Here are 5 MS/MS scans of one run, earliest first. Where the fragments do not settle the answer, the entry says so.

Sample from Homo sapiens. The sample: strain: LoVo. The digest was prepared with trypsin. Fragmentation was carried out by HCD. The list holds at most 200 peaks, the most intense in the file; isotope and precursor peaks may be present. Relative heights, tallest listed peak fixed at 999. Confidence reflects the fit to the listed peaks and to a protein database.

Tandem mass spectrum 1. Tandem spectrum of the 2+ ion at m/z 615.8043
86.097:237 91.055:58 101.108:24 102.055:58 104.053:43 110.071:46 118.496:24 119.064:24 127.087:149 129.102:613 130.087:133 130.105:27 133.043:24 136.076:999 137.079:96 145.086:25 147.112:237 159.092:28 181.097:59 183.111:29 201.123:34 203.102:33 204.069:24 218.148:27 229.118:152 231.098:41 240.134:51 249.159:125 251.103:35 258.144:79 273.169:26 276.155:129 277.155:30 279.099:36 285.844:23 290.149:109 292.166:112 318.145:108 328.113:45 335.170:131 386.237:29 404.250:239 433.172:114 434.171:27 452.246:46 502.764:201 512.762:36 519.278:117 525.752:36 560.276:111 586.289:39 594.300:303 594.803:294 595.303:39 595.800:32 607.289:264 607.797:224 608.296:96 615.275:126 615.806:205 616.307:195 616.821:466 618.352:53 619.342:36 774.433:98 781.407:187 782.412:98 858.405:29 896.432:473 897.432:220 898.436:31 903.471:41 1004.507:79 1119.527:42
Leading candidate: (carb)-YKDYVDKEK
Chance of being right: 0.99
Next best: nothing close
Modifications: carbamylation on the N-terminus; Elemental formula: C55H83N13O19; From protein: G patch domain-containing protein 8 (GPATCH8, Q9UKJ3)
Ion assignments: immonium K = 101.108 | immonium E = 102.055 | y1-H2O = 129.102 | y1-NH3 = 130.087 | y1-H2O isotope = 130.105 | immonium Y = 136.076 | immonium Y isotope = 137.079 | y1 = 147.112 | internal DY-CO = 251.103 | y2-H2O = 258.144 | y2 = 276.155 | internal DY = 279.099 | b2-NH3 = 318.145 | b2 = 335.170 | y3-H2O = 386.237 | y3 = 404.250 | b3-NH3 = 433.172 | b3-NH3 isotope = 434.171 | y8 2+ = 512.762 | y4 = 519.278 | parent-NH3 2+ = 607.289 | parent 2+ = 615.806 | parent 2+ isotope = 616.307 | y5 = 618.352 | y6 = 781.407 | y6 isotope = 782.412 | y7 = 896.432 | y7 isotope = 897.432 | y7 2nd isotope = 898.436

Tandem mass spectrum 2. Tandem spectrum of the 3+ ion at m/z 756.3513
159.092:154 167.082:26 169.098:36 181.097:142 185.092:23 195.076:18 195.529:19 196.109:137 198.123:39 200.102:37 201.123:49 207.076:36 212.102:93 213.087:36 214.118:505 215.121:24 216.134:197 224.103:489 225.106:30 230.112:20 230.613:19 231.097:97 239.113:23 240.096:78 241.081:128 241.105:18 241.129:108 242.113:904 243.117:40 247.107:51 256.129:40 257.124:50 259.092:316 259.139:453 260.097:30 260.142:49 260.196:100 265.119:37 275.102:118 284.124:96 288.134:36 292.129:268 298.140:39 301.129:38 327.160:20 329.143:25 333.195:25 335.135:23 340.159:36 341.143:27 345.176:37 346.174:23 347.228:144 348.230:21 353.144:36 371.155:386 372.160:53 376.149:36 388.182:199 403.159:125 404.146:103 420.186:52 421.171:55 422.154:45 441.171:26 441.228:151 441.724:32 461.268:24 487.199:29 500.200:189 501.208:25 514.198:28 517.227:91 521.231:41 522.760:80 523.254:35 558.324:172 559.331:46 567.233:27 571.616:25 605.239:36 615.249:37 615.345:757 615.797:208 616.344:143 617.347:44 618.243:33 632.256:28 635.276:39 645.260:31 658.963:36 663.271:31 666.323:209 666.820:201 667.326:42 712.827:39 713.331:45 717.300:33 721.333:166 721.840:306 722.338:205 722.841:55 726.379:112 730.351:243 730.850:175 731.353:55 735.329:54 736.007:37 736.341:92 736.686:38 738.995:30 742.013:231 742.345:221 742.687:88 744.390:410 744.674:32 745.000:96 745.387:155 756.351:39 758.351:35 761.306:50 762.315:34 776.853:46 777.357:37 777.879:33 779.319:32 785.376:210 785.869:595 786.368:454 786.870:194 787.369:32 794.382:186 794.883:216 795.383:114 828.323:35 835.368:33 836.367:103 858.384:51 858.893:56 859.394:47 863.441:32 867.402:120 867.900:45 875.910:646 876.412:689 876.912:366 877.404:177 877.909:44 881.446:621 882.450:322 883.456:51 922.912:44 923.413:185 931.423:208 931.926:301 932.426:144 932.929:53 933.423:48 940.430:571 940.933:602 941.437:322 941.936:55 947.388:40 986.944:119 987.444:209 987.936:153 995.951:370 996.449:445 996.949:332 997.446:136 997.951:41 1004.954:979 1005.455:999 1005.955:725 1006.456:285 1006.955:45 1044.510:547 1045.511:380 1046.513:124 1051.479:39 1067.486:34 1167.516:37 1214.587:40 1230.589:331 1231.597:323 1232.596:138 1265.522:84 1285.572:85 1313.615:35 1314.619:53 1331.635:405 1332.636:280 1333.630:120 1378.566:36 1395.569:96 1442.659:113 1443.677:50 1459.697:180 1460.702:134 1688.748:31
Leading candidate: (carb)-SKEEYQQTWYHEGPNSLK
Chance of being right: 0.90
Next best: SK(carb)EEYQQTWYHEGPNSLK (0.05)
Modifications: carbamylation on the N-terminus; Elemental formula: C100H143N27O34; From protein: U4/U6 small nuclear ribonucleoprotein Prp4 (PRPF4, O43172)
Ion assignments under the best match: immonium W = 159.092 | internal SL = 201.123 | internal PN = 212.102 | internal QT = 230.112 | internal EE-CO = 231.097 | internal EE-H2O = 241.081 | b2-H2O = 241.129 | b2-NH3 = 242.113 | b2-NH3 isotope = 243.117 | internal QQ = 257.124 | internal EE = 259.092 | b2 = 259.139 | internal EE isotope = 260.097 | b2 isotope = 260.142 | y2 = 260.196 | internal EGP = 284.124 | internal TW = 288.134 | internal YQ = 292.129 | internal YH = 301.129 | y3 = 347.228 | y3 isotope = 348.230 | b3-NH3 = 371.155 | b3-NH3 isotope = 372.160 | b3 = 388.182 | internal EYQ-H2O = 403.159 | internal EEY-H2O = 404.146 | internal YQQ = 420.186 | internal EYQ = 421.171 | internal EEY = 422.154 | y8 2+ = 441.228 | y4 = 461.268 | b4-NH3 = 500.200 | b4 = 517.227 | internal YQQT = 521.231 | y9 2+ = 522.760 | y5 = 558.324 | y5 isotope = 559.331 | y6 = 615.345 | y10 2+ = 615.797 | y6 isotope = 616.344 | y6 2nd isotope = 617.347 | y11 2+ = 666.323 | y11 2+ isotope = 666.820 | y11 2+ 2nd isotope = 667.326 | y12-NH3 2+ = 721.840 | y12-NH3 2+ isotope = 722.338 | y12-NH3 2+ 2nd isotope = 722.841 | y7-H2O = 726.379 | y12 2+ = 730.351 | y12 2+ isotope = 730.850 | y12 2+ 2nd isotope = 731.353 | y7 = 744.390 | y7 isotope = 745.387 | parent 3+ = 756.351 | y13-H2O 2+ = 785.376 | y13-NH3 2+ = 785.869 | y13-NH3 2+ isotope = 786.368 | y13-NH3 2+ 2nd isotope = 786.870 | y13-NH3 2+ 3rd isotope = 787.369 | y13 2+ = 794.382 | y13 2+ isotope = 794.883 | y13 2+ 2nd isotope = 795.383 | y8-H2O = 863.441 | y14-NH3 2+ = 867.402 | y14-NH3 2+ isotope = 867.900 | y14 2+ = 875.910 | y14 2+ isotope = 876.412 | y14 2+ 2nd isotope = 876.912 | y8 = 881.446 | y8 isotope = 882.450 | y8 2nd isotope = 883.456 | y15-H2O 2+ = 931.423 | y15-NH3 2+ = 931.926 | y15-NH3 2+ isotope = 932.426 | y15-NH3 2+ 2nd isotope = 932.929 | y15-NH3 2+ 3rd isotope = 933.423 | y15 2+ = 940.430 | y15 2+ isotope = 940.933 | y15 2+ 2nd isotope = 941.437 | y15 2+ 3rd isotope = 941.936 | y16-H2O 2+ = 995.951 | y16-H2O 2+ isotope = 996.449 | y16-H2O 2+ 2nd isotope = 996.949 | y16-H2O 2+ 3rd isotope = 997.446 | y16 2+ = 1004.954 | y16 2+ isotope = 1005.455 | y16 2+ 2nd isotope = 1005.955 | y16 2+ 3rd isotope = 1006.456 | y9 = 1044.510 | y9 isotope = 1045.511 | y9 2nd isotope = 1046.513 | y10 = 1230.589 | y10 isotope = 1231.597 | y10 2nd isotope = 1232.596 | y11-H2O = 1313.615 | y11-NH3 = 1314.619 | y11 = 1331.635 | y11 isotope = 1332.636 | y11 2nd isotope = 1333.630 | y12-NH3 = 1442.659 | y12 = 1459.697 | y12 isotope = 1460.702

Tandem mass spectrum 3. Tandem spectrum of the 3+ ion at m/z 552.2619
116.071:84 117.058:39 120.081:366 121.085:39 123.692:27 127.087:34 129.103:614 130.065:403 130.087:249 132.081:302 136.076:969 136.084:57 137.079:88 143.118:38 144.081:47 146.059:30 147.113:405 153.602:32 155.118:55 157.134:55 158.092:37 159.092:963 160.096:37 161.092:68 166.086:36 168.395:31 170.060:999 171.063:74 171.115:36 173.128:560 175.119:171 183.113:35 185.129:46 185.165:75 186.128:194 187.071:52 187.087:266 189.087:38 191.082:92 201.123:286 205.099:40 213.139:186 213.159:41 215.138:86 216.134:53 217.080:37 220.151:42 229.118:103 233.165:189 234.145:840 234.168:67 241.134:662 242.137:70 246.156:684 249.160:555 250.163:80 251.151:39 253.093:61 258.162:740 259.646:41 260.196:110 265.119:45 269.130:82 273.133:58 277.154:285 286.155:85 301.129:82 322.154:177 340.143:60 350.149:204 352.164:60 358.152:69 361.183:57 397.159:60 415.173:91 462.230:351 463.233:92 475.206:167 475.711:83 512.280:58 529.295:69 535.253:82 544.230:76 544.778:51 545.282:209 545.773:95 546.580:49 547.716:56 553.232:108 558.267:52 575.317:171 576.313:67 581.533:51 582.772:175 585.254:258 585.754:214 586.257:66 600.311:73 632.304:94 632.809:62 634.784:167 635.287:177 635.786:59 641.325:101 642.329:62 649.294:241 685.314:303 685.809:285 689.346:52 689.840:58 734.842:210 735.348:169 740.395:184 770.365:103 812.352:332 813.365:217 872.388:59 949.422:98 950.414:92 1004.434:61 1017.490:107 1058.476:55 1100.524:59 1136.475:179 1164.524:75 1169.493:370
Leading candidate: WVTVGYHYNWDSK
Chance of being right: 0.99
Next best: nothing close
Modifications: none; Elemental formula: C79H103N19O21; From protein: Nucleic acid dioxygenase ALKBH1 (ALKBH1, Q13686)
Ion assignments: y1-H2O = 129.103 | y1-NH3 = 130.087 | immonium Y = 136.076 | immonium Y isotope = 137.079 | y1 = 147.113 | immonium W = 159.092 | immonium W isotope = 160.096 | y3-H2O 2+ = 166.086 | y2-H2O = 216.134 | y2 = 234.145 | a2 = 258.162 | b2 = 286.155 | internal GYH = 358.152 | internal HYN = 415.173 | y7 2+ = 475.206 | y7 2+ isotope = 475.711 | y4 = 535.253 | parent-NH3 3+ = 546.580 | y9 2+ = 585.254 | y9 2+ isotope = 585.754 | y9 2+ 2nd isotope = 586.257 | y10 2+ = 634.784 | y10 2+ isotope = 635.287 | y10 2+ 2nd isotope = 635.786 | y5 = 649.294 | y11 2+ = 685.314 | y11 2+ isotope = 685.809 | y12 2+ = 734.842 | y12 2+ isotope = 735.348 | y6 = 812.352 | y7 = 949.422 | y9 = 1169.493

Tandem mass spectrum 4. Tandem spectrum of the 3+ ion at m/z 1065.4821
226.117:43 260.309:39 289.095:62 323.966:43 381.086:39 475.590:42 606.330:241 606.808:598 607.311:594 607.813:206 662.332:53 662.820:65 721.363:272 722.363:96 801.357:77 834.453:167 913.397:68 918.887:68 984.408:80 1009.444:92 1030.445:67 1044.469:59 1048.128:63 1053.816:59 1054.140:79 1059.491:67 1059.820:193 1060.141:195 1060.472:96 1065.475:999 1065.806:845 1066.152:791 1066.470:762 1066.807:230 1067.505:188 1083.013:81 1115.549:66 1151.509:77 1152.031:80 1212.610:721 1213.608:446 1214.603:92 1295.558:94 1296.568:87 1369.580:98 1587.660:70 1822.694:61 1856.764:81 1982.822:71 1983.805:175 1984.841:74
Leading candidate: GIGETFC(cam)QHYTQSTDEQPGSHIDFAVNR
Chance of being right: 0.90
Next best: nothing close
Modifications: carbamidomethylation on C7; Elemental formula: C136H200N40O48S; From protein: Retinoblastoma-like protein 1 (RBL1, P28749)
Ion assignments: internal QP = 226.117 | internal C(cam)Q = 289.095 | y5 = 606.330 | y11 2+ = 606.808 | y11 2+ isotope = 607.311 | y11 2+ 2nd isotope = 607.813 | y12-NH3 2+ = 662.332 | y6 = 721.363 | y6 isotope = 722.363 | y7 = 834.453 | b16-H2O 2+ = 918.887 | b9 = 1030.445 | parent-H2O 3+ = 1059.491 | parent-NH3 3+ = 1059.820 | parent 3+ = 1065.475 | parent 3+ isotope = 1065.806 | y19 2+ = 1083.013 | y10 = 1115.549 | y20 2+ = 1151.509 | y11 = 1212.610 | y11 isotope = 1213.608 | y11 2nd isotope = 1214.603 | y22 2+ = 1295.558 | b17 = 1982.822

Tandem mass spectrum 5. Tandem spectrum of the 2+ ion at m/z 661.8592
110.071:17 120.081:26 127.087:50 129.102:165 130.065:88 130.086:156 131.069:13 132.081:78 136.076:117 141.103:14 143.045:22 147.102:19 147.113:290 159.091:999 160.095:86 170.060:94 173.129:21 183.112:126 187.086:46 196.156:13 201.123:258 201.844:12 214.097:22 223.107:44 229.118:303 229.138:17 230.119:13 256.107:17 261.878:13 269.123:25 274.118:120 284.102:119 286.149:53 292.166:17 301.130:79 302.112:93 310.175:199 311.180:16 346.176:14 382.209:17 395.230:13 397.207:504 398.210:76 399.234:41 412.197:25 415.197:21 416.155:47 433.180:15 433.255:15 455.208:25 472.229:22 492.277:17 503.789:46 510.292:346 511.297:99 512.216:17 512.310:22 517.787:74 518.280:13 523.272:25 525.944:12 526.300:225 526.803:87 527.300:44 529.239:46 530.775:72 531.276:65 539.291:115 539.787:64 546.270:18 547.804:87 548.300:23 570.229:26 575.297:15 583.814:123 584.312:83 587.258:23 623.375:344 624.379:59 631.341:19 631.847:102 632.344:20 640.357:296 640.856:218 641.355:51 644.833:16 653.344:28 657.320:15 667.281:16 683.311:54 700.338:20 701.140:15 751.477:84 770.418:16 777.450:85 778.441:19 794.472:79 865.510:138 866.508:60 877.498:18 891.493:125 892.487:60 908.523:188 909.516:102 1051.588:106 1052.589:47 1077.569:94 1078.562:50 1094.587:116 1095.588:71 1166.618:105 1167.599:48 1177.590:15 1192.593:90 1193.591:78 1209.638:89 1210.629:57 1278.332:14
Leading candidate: IDWNK(carb)ILSYK
Chance of being right: 0.80
Next best: (carb)-IDWNKILSYK (0.15)
Ion assignments under the best match: y1-H2O = 129.102 | y1-NH3 = 130.086 | immonium Y = 136.076 | y1 = 147.113 | immonium W = 159.091 | immonium W isotope = 160.095 | a2 = 201.123 | b2 = 229.118 | b2 isotope = 230.119 | internal DW-CO = 274.118 | internal NK(carb) = 286.149 | y2-H2O = 292.166 | internal WN = 301.130 | internal DW = 302.112 | y2 = 310.175 | y2 isotope = 311.180 | y3 = 397.207 | y3 isotope = 398.210 | internal NK(carb)I = 399.234 | b3 = 415.197 | internal DWN = 416.155 | internal WNK(carb) = 472.229 | y4-H2O = 492.277 | y4 = 510.292 | y4 isotope = 511.297 | b4-NH3 = 512.216 | b4 = 529.239 | y8-NH3 2+ = 539.291 | y8 2+ = 547.804 | y8 2+ isotope = 548.300 | internal DWNK(carb) = 587.258 | y5 = 623.375 | y5 isotope = 624.379 | parent-NH3 2+ = 653.344 | b5-NH3 = 683.311 | b5 = 700.338 | y6-NH3 = 777.450 | y6 = 794.472 | y7-NH3 = 891.493 | y7 = 908.523 | y8-NH3 = 1077.569 | y9-NH3 = 1192.593 | y9-NH3 isotope = 1193.591